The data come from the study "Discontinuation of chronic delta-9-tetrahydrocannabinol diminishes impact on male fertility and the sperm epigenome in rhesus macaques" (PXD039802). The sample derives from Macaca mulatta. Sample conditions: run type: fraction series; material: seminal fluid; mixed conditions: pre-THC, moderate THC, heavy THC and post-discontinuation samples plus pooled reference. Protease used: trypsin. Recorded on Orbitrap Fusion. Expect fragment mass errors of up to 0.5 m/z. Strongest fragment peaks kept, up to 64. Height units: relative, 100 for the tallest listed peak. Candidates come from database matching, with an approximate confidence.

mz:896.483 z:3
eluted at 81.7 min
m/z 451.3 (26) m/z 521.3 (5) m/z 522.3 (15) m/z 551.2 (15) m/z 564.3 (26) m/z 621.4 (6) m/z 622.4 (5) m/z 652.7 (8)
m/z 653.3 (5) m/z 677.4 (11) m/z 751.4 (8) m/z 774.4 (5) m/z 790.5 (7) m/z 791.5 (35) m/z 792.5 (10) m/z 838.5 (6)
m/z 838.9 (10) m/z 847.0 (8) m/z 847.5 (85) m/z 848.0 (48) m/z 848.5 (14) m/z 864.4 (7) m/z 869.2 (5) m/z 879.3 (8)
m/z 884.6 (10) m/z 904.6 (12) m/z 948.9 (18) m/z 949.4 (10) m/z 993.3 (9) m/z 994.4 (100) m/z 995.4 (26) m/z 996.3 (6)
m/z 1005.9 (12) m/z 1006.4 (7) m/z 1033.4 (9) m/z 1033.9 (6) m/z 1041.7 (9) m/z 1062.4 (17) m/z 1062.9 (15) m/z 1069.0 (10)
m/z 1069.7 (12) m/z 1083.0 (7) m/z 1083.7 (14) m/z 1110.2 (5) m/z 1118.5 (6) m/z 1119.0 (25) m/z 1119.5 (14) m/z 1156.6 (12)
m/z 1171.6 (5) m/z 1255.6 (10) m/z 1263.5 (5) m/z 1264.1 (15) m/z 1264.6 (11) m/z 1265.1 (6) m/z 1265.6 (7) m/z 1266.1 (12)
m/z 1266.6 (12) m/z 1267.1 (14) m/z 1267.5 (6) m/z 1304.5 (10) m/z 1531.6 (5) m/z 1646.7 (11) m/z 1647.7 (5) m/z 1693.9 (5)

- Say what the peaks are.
  y1: 451.3
y6++: 521.3
b2: 551.2
y2: 564.3
b9++: 652.7
y3: 677.4
b4: 751.4
y4: 791.5
y4 isotope: 792.5
y12-H2O++: 838.5
y12++: 847.5
b5: 879.3
y5: 904.6
b14++: 948.9
b6: 994.4
b6 isotope: 995.4
b15++: 1005.9
y15++: 1033.4
y6: 1041.7
b16++: 1062.4
y16++: 1069.0
b17-H2O++: 1110.2
b17++: 1119.0
y7: 1156.6
y8: 1255.6
b9: 1304.5
b11: 1531.6
b12: 1646.7
b12 isotope: 1647.7
y12: 1693.9

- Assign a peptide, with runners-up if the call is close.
  [TMTpro]-MDAEQDPNVQVDHLNLLK[TMTpro] - confident, 99%

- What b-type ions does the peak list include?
  b2, b4, b5, b6, b9, b11, b12, b14, b15, b16 and b17.

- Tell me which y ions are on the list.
  y1, y2, y3, y4, y5, y6, y7, y8, y12, y15 and y16.

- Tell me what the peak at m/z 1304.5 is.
  Ion b9 is the peak at m/z 1304.5: the first 9 residues (MDAEQDPNV), charge 1+.

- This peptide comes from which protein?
  Nucleobindin-1 (NUCB1, F6ZVE3), residues 119 to 136 (other genes whose proteins hold it: 1).